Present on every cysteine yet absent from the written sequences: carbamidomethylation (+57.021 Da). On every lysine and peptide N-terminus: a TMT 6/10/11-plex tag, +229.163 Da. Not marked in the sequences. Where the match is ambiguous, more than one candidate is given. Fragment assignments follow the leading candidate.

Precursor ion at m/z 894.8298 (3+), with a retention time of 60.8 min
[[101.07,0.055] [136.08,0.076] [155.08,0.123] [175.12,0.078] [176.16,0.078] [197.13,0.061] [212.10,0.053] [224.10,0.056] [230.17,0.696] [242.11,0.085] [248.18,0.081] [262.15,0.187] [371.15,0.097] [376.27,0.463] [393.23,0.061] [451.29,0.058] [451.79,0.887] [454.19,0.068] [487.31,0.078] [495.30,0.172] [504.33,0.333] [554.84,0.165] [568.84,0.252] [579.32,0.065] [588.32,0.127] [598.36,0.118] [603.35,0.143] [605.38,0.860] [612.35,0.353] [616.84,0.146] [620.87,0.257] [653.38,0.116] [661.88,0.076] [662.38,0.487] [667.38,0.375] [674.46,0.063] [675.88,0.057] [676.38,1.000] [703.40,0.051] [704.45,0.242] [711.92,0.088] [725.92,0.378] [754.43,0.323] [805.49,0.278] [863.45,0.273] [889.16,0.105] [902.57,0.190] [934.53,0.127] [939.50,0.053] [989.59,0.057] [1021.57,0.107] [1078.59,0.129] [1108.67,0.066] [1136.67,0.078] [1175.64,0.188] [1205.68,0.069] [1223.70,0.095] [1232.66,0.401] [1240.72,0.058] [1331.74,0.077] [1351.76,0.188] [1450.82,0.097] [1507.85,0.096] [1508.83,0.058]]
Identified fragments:
376.27 y1 +K
504.33 y2 +Q
605.38 y3 +T
704.45 y4 +V
805.49 y5 +T
934.53 y6 +E
1021.57 y7 +S
1078.59 y8 +G
1175.64 y9 +P
588.32 y9 2+
1232.66 y10 +G
616.84 y10 2+
1331.74 y11 +V
674.46 b2 +SK
902.57 b4 +LD
451.79 b4 2+
989.59 b5 +S
495.30 b5 2+
1136.67 b6 +F
568.84 b6 2+
1223.70 b7 +S
612.35 b7 2+
1351.76 b8 +Q
676.38 b8 2+
1450.82 b9 +V
725.92 b9 2+
1507.85 b10 +G
754.43 b10 2+
939.50 b14 2+
487.31 y2-NH3
579.32 y9-H2O 2+
1205.68 b7-H2O
603.35 b7-H2O 2+
667.38 b8-H2O 2+
1108.67 a6
889.16 parent-NH3 3+
155.08 internal-GP
212.10 internal-GPG
224.10 internal-PGS-H2O
242.11 internal-PGS
371.15 internal-PGSE
101.07 imm. Q
230.17 intact tag
ID: SKLDSFSQVGPGSETVTQK (99%)
Share of listed intensity explained: 79%; Cleavages seen: 16 of 18; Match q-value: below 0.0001; Order taken from the database: S1-K2, L3-D4

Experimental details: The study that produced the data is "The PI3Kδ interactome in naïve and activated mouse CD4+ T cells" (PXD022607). Organism(s): Mus musculus. Conditions of this sample: material: CD4+ T cell blasts; extract: streptavidin affinity purification; mixed: p110δ-AviTag vs control pull-down, unstimulated vs TCR-stimulated. Proteins were proteolysed with trypsin. Instrument: Q Exactive Plus, HCD.